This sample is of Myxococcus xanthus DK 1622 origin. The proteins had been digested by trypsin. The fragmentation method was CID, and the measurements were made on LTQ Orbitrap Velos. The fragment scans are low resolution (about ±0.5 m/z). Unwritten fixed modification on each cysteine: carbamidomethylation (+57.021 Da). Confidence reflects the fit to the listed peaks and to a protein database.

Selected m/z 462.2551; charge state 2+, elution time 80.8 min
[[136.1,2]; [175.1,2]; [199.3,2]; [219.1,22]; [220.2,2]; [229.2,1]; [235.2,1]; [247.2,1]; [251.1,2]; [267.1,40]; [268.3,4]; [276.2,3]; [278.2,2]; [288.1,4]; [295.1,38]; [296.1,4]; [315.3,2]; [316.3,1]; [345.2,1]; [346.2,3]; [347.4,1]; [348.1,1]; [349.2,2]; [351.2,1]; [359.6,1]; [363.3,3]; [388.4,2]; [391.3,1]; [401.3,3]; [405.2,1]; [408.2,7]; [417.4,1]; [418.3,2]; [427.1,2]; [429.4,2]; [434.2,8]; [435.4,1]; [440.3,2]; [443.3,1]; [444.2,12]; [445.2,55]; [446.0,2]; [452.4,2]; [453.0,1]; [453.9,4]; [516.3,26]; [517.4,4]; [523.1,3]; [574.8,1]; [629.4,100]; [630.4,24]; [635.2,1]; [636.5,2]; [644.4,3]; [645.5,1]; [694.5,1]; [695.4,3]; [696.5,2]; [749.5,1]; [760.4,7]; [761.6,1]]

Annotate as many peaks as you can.
* 267.1 = a2
* 288.1 = y2
* 295.1 = b2
* 401.3 = y3
* 408.2 = b3
* 516.3 = y4
* 517.4 = y4 13C
* 523.1 = b4
* 629.4 = y5
* 630.4 = y5 13C
* 760.4 = y6
* 761.6 = y6 13C

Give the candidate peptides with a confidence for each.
{"YMIDLLR": "99%"}